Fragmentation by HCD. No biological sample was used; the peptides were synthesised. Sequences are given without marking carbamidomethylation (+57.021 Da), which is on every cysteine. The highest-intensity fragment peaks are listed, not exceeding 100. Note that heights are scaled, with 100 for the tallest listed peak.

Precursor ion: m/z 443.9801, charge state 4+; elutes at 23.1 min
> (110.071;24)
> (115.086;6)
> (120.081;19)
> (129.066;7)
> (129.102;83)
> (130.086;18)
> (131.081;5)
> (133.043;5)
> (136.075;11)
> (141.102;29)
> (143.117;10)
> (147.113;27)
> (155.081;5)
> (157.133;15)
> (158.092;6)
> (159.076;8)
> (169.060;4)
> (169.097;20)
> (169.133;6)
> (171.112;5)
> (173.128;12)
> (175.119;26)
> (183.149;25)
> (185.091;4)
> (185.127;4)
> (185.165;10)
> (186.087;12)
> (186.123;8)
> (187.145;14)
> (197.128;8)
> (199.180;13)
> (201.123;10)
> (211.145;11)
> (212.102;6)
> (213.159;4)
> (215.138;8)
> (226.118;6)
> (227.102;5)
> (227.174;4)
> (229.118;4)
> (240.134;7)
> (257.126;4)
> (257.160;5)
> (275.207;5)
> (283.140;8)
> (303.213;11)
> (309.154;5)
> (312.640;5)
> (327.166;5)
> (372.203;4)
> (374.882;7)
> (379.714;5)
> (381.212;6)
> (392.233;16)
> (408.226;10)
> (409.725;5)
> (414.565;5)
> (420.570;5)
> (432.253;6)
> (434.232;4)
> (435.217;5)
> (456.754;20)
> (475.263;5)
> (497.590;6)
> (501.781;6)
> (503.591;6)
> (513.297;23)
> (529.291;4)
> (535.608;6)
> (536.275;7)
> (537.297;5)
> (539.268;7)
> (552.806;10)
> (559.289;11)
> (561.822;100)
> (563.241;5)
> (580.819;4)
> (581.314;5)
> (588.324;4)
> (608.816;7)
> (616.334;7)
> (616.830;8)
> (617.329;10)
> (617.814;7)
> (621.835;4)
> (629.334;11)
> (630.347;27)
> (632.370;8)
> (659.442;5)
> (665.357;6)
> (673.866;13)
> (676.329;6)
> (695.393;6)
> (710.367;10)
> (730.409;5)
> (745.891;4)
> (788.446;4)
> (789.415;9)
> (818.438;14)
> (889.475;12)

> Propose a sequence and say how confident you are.
PANACHPIEAPRLGNR
Confidence: near certain
Could also be: none close

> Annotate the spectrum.
110.071: Imm-H, 133.043: Imm-C(cam), 141.102: a(2), 158.092: y(1)-NH3, 169.097: b(2), 175.119: y(1), 257.126: int(ANA), 283.140: b(3), 374.882: y(10)^3, 392.233: y(7)^2, 420.570: y(11)^3, 456.754: y(8)^2, 497.590: y(13)^3, 513.297: y(9)^2, 535.608: y(14)^3, 559.289: y(15)^3, 561.822: y(10)^2, 621.835: y(11)-NH3^2, 630.347: y(11)^2, 695.393: y(6)-NH3, 710.367: y(12)^2, 745.891: y(13)^2

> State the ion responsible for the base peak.
At m/z 561.822 the ion is y(10)^2, which denotes the last 10 residues (PIEAPRLGNR), charge 2+.

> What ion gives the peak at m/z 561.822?
The ion y(10)^2 gives the peak at m/z 561.822; it corresponds to the last 10 residues (PIEAPRLGNR), charge 2+.